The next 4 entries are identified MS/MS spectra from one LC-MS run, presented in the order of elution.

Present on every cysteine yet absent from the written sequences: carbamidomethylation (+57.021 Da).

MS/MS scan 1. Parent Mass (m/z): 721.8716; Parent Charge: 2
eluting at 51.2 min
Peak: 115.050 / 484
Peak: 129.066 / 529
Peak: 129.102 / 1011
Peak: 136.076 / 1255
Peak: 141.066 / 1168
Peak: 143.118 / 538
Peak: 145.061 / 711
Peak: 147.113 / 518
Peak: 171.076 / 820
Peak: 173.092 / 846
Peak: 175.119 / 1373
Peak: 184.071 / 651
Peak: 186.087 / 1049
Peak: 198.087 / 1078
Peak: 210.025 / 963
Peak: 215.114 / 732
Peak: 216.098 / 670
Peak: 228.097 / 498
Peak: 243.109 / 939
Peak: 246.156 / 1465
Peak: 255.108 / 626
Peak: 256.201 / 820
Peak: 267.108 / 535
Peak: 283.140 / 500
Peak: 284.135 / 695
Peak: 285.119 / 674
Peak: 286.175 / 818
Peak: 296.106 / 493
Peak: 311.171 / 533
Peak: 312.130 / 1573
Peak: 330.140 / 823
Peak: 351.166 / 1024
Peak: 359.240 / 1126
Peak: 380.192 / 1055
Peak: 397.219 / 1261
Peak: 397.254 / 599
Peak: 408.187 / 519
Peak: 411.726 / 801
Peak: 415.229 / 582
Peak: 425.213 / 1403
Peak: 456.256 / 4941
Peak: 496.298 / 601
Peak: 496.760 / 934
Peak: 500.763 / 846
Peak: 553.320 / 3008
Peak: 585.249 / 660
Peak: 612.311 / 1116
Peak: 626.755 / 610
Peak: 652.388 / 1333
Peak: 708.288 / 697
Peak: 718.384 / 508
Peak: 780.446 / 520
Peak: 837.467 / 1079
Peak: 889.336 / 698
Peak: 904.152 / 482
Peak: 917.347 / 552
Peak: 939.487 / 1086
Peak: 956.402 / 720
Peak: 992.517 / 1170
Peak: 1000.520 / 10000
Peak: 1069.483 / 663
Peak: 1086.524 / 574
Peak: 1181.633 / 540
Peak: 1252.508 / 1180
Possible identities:
#1 TALAM[+15.9949]GADDAIHIK (high)
Precursor error: +3.6 ppm
Precursor neutral mass: 1441.729 Da
Fragment assignments:
Peak: 115.050 / 484 [unassigned]
Peak: 129.066 / 529 [unassigned]
Peak: 129.102 / 1011 [y1-H2O]
Peak: 136.076 / 1255 [unassigned]
Peak: 141.066 / 1168 [unassigned]
Peak: 143.118 / 538 [unassigned]
Peak: 145.061 / 711 [unassigned]
Peak: 147.113 / 518 [y1]
Peak: 171.076 / 820 [unassigned]
Peak: 173.092 / 846 [b2]
Peak: 175.119 / 1373 [unassigned]
Peak: 184.071 / 651 [unassigned]
Peak: 186.087 / 1049 [unassigned]
Peak: 198.087 / 1078 [unassigned]
Peak: 210.025 / 963 [unassigned]
Peak: 215.114 / 732 [unassigned]
Peak: 216.098 / 670 [unassigned]
Peak: 228.097 / 498 [unassigned]
Peak: 243.109 / 939 [unassigned]
Peak: 246.156 / 1465 [unassigned]
Peak: 255.108 / 626 [unassigned]
Peak: 256.201 / 820 [unassigned]
Peak: 267.108 / 535 [unassigned]
Peak: 283.140 / 500 [unassigned]
Peak: 284.135 / 695 [unassigned]
Peak: 285.119 / 674 [unassigned]
Peak: 286.175 / 818 [b3]
Peak: 296.106 / 493 [unassigned]
Peak: 311.171 / 533 [unassigned]
Peak: 312.130 / 1573 [unassigned]
Peak: 330.140 / 823 [unassigned]
Peak: 351.166 / 1024 [unassigned]
Peak: 359.240 / 1126 [unassigned]
Peak: 380.192 / 1055 [unassigned]
Peak: 397.219 / 1261 [unassigned]
Peak: 397.254 / 599 [y3]
Peak: 408.187 / 519 [unassigned]
Peak: 411.726 / 801 [unassigned]
Peak: 415.229 / 582 [unassigned]
Peak: 425.213 / 1403 [unassigned]
Peak: 456.256 / 4941 [unassigned]
Peak: 496.298 / 601 [unassigned]
Peak: 496.760 / 934 [unassigned]
Peak: 500.763 / 846 [unassigned]
Peak: 553.320 / 3008 [unassigned]
Peak: 585.249 / 660 [unassigned]
Peak: 612.311 / 1116 [unassigned]
Peak: 626.755 / 610 [unassigned]
Peak: 652.388 / 1333 [unassigned]
Peak: 708.288 / 697 [unassigned]
Peak: 718.384 / 508 [unassigned]
Peak: 780.446 / 520 [unassigned]
Peak: 837.467 / 1079 [unassigned]
Peak: 889.336 / 698 [unassigned]
Peak: 904.152 / 482 [unassigned]
Peak: 917.347 / 552 [unassigned]
Peak: 939.487 / 1086 [y9]
Peak: 956.402 / 720 [unassigned]
Peak: 992.517 / 1170 [unassigned]
Peak: 1000.520 / 10000 [unassigned]
Peak: 1069.483 / 663 [unassigned]
Peak: 1086.524 / 574 [y10]
Peak: 1181.633 / 540 [unassigned]
Peak: 1252.508 / 1180 [unassigned]

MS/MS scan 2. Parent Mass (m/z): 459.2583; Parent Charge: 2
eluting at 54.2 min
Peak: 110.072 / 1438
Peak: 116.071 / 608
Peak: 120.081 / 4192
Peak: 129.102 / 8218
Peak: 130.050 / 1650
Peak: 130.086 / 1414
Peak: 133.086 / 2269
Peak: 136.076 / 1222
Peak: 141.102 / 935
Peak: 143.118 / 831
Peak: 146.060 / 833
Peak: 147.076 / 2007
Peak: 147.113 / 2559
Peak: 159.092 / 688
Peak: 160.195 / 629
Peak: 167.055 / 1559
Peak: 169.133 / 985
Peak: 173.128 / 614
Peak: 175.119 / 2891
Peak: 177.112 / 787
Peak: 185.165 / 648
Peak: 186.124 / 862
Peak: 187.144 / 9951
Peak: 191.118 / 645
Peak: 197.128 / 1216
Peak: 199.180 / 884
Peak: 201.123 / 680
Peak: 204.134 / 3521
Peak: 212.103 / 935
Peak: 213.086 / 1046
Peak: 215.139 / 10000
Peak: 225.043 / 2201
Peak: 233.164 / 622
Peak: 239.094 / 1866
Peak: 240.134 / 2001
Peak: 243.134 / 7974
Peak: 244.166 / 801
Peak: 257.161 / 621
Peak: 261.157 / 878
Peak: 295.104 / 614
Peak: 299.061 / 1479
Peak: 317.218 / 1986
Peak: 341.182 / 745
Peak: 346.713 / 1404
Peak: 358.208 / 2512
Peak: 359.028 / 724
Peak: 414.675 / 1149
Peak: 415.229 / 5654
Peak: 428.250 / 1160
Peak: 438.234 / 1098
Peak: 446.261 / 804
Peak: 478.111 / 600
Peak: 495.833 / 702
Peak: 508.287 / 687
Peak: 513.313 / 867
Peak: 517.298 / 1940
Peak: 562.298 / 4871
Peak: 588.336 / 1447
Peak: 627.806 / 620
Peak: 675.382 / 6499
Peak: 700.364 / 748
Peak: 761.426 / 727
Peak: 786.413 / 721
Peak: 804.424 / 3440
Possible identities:
#1 IEIFGPNK (very high)
Precursor error: +0.2 ppm
Precursor neutral mass: 916.502 Da
Fragment assignments:
Peak: 110.072 / 1438 [unassigned]
Peak: 116.071 / 608 [unassigned]
Peak: 120.081 / 4192 [Imm-F]
Peak: 129.102 / 8218 [y1-H2O]
Peak: 130.050 / 1650 [unassigned]
Peak: 130.086 / 1414 [y1-NH3]
Peak: 133.086 / 2269 [unassigned]
Peak: 136.076 / 1222 [unassigned]
Peak: 141.102 / 935 [unassigned]
Peak: 143.118 / 831 [unassigned]
Peak: 146.060 / 833 [unassigned]
Peak: 147.076 / 2007 [unassigned]
Peak: 147.113 / 2559 [y1]
Peak: 159.092 / 688 [unassigned]
Peak: 160.195 / 629 [unassigned]
Peak: 167.055 / 1559 [unassigned]
Peak: 169.133 / 985 [unassigned]
Peak: 173.128 / 614 [unassigned]
Peak: 175.119 / 2891 [unassigned]
Peak: 177.112 / 787 [unassigned]
Peak: 185.165 / 648 [unassigned]
Peak: 186.124 / 862 [unassigned]
Peak: 187.144 / 9951 [unassigned]
Peak: 191.118 / 645 [unassigned]
Peak: 197.128 / 1216 [unassigned]
Peak: 199.180 / 884 [unassigned]
Peak: 201.123 / 680 [unassigned]
Peak: 204.134 / 3521 [unassigned]
Peak: 212.103 / 935 [PN internal]
Peak: 213.086 / 1046 [unassigned]
Peak: 215.139 / 10000 [a2]
Peak: 225.043 / 2201 [unassigned]
Peak: 233.164 / 622 [unassigned]
Peak: 239.094 / 1866 [unassigned]
Peak: 240.134 / 2001 [unassigned]
Peak: 243.134 / 7974 [b2]
Peak: 244.166 / 801 [unassigned]
Peak: 257.161 / 621 [unassigned]
Peak: 261.157 / 878 [y2]
Peak: 295.104 / 614 [unassigned]
Peak: 299.061 / 1479 [unassigned]
Peak: 317.218 / 1986 [unassigned]
Peak: 341.182 / 745 [y3-NH3]
Peak: 346.713 / 1404 [unassigned]
Peak: 358.208 / 2512 [y3]
Peak: 359.028 / 724 [unassigned]
Peak: 414.675 / 1149 [unassigned]
Peak: 415.229 / 5654 [y4]
Peak: 428.250 / 1160 [unassigned]
Peak: 438.234 / 1098 [unassigned]
Peak: 446.261 / 804 [unassigned]
Peak: 478.111 / 600 [unassigned]
Peak: 495.833 / 702 [unassigned]
Peak: 508.287 / 687 [unassigned]
Peak: 513.313 / 867 [unassigned]
Peak: 517.298 / 1940 [unassigned]
Peak: 562.298 / 4871 [y5]
Peak: 588.336 / 1447 [unassigned]
Peak: 627.806 / 620 [unassigned]
Peak: 675.382 / 6499 [y6]
Peak: 700.364 / 748 [unassigned]
Peak: 761.426 / 727 [unassigned]
Peak: 786.413 / 721 [y7-H2O]
Peak: 804.424 / 3440 [y7]

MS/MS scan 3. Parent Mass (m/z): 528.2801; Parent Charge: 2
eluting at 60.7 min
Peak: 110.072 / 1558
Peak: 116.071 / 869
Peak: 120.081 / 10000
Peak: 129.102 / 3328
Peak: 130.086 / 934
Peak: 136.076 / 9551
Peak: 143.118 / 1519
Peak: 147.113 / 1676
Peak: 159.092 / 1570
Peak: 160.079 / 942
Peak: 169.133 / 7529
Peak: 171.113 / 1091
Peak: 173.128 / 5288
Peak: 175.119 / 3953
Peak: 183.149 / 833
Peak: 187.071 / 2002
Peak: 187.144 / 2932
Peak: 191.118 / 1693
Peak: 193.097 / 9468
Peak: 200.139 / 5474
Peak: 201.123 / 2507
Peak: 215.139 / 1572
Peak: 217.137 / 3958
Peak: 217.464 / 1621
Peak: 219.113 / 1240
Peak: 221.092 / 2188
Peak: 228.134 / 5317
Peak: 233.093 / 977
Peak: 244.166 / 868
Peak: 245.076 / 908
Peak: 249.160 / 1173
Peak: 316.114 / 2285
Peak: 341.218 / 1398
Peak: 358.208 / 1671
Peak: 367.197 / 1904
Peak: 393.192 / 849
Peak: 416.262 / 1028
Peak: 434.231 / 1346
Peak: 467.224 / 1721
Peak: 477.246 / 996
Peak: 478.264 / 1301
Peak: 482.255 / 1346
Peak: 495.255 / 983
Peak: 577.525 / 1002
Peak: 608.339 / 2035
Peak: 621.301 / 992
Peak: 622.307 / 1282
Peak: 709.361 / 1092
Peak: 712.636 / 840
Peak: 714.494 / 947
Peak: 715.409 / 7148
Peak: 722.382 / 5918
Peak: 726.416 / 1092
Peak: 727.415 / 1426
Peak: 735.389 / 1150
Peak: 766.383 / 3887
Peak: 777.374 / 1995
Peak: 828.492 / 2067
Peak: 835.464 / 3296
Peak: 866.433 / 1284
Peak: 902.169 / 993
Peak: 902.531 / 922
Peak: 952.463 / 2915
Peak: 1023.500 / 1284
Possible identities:
#1 GYINLQGYK (very high)
Precursor error: +0.9 ppm
Precursor neutral mass: 1054.546 Da
Fragment assignments:
Peak: 110.072 / 1558 [unassigned]
Peak: 116.071 / 869 [unassigned]
Peak: 120.081 / 10000 [unassigned]
Peak: 129.102 / 3328 [y1-H2O]
Peak: 130.086 / 934 [y1-NH3]
Peak: 136.076 / 9551 [Imm-Y]
Peak: 143.118 / 1519 [unassigned]
Peak: 147.113 / 1676 [y1]
Peak: 159.092 / 1570 [unassigned]
Peak: 160.079 / 942 [unassigned]
Peak: 169.133 / 7529 [unassigned]
Peak: 171.113 / 1091 [unassigned]
Peak: 173.128 / 5288 [unassigned]
Peak: 175.119 / 3953 [unassigned]
Peak: 183.149 / 833 [unassigned]
Peak: 187.071 / 2002 [unassigned]
Peak: 187.144 / 2932 [unassigned]
Peak: 191.118 / 1693 [unassigned]
Peak: 193.097 / 9468 [a2]
Peak: 200.139 / 5474 [unassigned]
Peak: 201.123 / 2507 [unassigned]
Peak: 215.139 / 1572 [unassigned]
Peak: 217.137 / 3958 [unassigned]
Peak: 217.464 / 1621 [unassigned]
Peak: 219.113 / 1240 [unassigned]
Peak: 221.092 / 2188 [b2]
Peak: 228.134 / 5317 [unassigned]
Peak: 233.093 / 977 [unassigned]
Peak: 244.166 / 868 [unassigned]
Peak: 245.076 / 908 [unassigned]
Peak: 249.160 / 1173 [unassigned]
Peak: 316.114 / 2285 [unassigned]
Peak: 341.218 / 1398 [INL internal]
Peak: 358.208 / 1671 [unassigned]
Peak: 367.197 / 1904 [y3]
Peak: 393.192 / 849 [unassigned]
Peak: 416.262 / 1028 [unassigned]
Peak: 434.231 / 1346 [unassigned]
Peak: 467.224 / 1721 [unassigned]
Peak: 477.246 / 996 [y4-H2O]
Peak: 478.264 / 1301 [unassigned]
Peak: 482.255 / 1346 [unassigned]
Peak: 495.255 / 983 [y4]
Peak: 577.525 / 1002 [unassigned]
Peak: 608.339 / 2035 [y5]
Peak: 621.301 / 992 [unassigned]
Peak: 622.307 / 1282 [unassigned]
Peak: 709.361 / 1092 [unassigned]
Peak: 712.636 / 840 [unassigned]
Peak: 714.494 / 947 [unassigned]
Peak: 715.409 / 7148 [unassigned]
Peak: 722.382 / 5918 [y6]
Peak: 726.416 / 1092 [unassigned]
Peak: 727.415 / 1426 [unassigned]
Peak: 735.389 / 1150 [unassigned]
Peak: 766.383 / 3887 [unassigned]
Peak: 777.374 / 1995 [unassigned]
Peak: 828.492 / 2067 [unassigned]
Peak: 835.464 / 3296 [y7]
Peak: 866.433 / 1284 [unassigned]
Peak: 902.169 / 993 [unassigned]
Peak: 902.531 / 922 [unassigned]
Peak: 952.463 / 2915 [unassigned]
Peak: 1023.500 / 1284 [unassigned]

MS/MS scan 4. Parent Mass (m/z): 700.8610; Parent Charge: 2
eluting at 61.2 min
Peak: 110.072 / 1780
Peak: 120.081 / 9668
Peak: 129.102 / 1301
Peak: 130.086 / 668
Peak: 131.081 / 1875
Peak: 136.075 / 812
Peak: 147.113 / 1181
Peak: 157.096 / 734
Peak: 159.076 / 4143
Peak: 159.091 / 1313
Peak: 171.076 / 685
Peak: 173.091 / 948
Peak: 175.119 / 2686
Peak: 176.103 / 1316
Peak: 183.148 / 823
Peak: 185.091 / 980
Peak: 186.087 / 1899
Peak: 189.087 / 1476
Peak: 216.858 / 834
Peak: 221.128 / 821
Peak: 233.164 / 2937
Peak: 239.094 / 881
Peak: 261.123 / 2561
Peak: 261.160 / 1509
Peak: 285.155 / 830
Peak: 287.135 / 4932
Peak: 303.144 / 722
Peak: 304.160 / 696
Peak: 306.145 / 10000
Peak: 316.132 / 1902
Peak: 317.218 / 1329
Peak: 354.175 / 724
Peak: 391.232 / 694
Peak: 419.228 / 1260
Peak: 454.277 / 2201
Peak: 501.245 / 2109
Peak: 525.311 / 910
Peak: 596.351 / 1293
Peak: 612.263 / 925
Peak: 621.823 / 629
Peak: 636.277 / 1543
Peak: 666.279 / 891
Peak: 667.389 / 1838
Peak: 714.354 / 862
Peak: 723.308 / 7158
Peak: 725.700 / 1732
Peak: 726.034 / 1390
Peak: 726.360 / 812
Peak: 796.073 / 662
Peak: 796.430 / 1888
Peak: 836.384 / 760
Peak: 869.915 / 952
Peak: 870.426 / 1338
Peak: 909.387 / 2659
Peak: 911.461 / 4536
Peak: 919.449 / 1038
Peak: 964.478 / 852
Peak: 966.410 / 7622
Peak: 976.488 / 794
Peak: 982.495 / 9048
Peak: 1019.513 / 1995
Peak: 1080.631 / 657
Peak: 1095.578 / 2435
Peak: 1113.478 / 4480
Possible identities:
#1 SAFIADEAAAHGLK (very high)
Precursor error: -1.5 ppm
Precursor neutral mass: 1399.707 Da
Fragment assignments:
Peak: 110.072 / 1780 [Imm-H]
Peak: 120.081 / 9668 [Imm-F]
Peak: 129.102 / 1301 [y1-H2O]
Peak: 130.086 / 668 [y1-NH3]
Peak: 131.081 / 1875 [a2]
Peak: 136.075 / 812 [unassigned]
Peak: 147.113 / 1181 [y1]
Peak: 157.096 / 734 [unassigned]
Peak: 159.076 / 4143 [b2]
Peak: 159.091 / 1313 [unassigned]
Peak: 171.076 / 685 [unassigned]
Peak: 173.091 / 948 [unassigned]
Peak: 175.119 / 2686 [unassigned]
Peak: 176.103 / 1316 [unassigned]
Peak: 183.148 / 823 [unassigned]
Peak: 185.091 / 980 [unassigned]
Peak: 186.087 / 1899 [unassigned]
Peak: 189.087 / 1476 [unassigned]
Peak: 216.858 / 834 [unassigned]
Peak: 221.128 / 821 [unassigned]
Peak: 233.164 / 2937 [FI-CO internal]
Peak: 239.094 / 881 [unassigned]
Peak: 261.123 / 2561 [unassigned]
Peak: 261.160 / 1509 [FI internal]
Peak: 285.155 / 830 [unassigned]
Peak: 287.135 / 4932 [unassigned]
Peak: 303.144 / 722 [unassigned]
Peak: 304.160 / 696 [unassigned]
Peak: 306.145 / 10000 [b3]
Peak: 316.132 / 1902 [unassigned]
Peak: 317.218 / 1329 [y3]
Peak: 354.175 / 724 [unassigned]
Peak: 391.232 / 694 [a4]
Peak: 419.228 / 1260 [b4]
Peak: 454.277 / 2201 [y4]
Peak: 501.245 / 2109 [unassigned]
Peak: 525.311 / 910 [y5]
Peak: 596.351 / 1293 [y6]
Peak: 612.263 / 925 [unassigned]
Peak: 621.823 / 629 [y12++]
Peak: 636.277 / 1543 [unassigned]
Peak: 666.279 / 891 [unassigned]
Peak: 667.389 / 1838 [y7]
Peak: 714.354 / 862 [unassigned]
Peak: 723.308 / 7158 [unassigned]
Peak: 725.700 / 1732 [unassigned]
Peak: 726.034 / 1390 [unassigned]
Peak: 726.360 / 812 [unassigned]
Peak: 796.073 / 662 [unassigned]
Peak: 796.430 / 1888 [y8]
Peak: 836.384 / 760 [unassigned]
Peak: 869.915 / 952 [unassigned]
Peak: 870.426 / 1338 [unassigned]
Peak: 909.387 / 2659 [unassigned]
Peak: 911.461 / 4536 [y9]
Peak: 919.449 / 1038 [unassigned]
Peak: 964.478 / 852 [y10-H2O]
Peak: 966.410 / 7622 [unassigned]
Peak: 976.488 / 794 [unassigned]
Peak: 982.495 / 9048 [y10]
Peak: 1019.513 / 1995 [unassigned]
Peak: 1080.631 / 657 [unassigned]
Peak: 1095.578 / 2435 [y11]
Peak: 1113.478 / 4480 [unassigned]

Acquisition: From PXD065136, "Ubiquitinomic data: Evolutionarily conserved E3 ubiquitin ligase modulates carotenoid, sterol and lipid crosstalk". Sample: Phaffia rhodozyma. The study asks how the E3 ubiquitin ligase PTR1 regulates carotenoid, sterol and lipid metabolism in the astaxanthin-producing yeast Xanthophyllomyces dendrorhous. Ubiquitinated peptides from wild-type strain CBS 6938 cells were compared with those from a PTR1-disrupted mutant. Proteins were extracted from 12 h cultures in urea buffer, alkylated with iodoacetamide, digested with trypsin and desalted on C18. K-ε-GG peptides were enriched by antibody. Analysis used nanoLC C18 on a Q Exactive HF-X in positive mode, DDA top20 with HCD. Sample details: strain: CBS 6938; material: cells; time: 12 h culture; extract: K-ε-GG ubiquitin remnant peptide enrichment. Peptides were generated by digestion with trypsin. MS instrument: Q Exactive HF-X | fragmentation: HCD.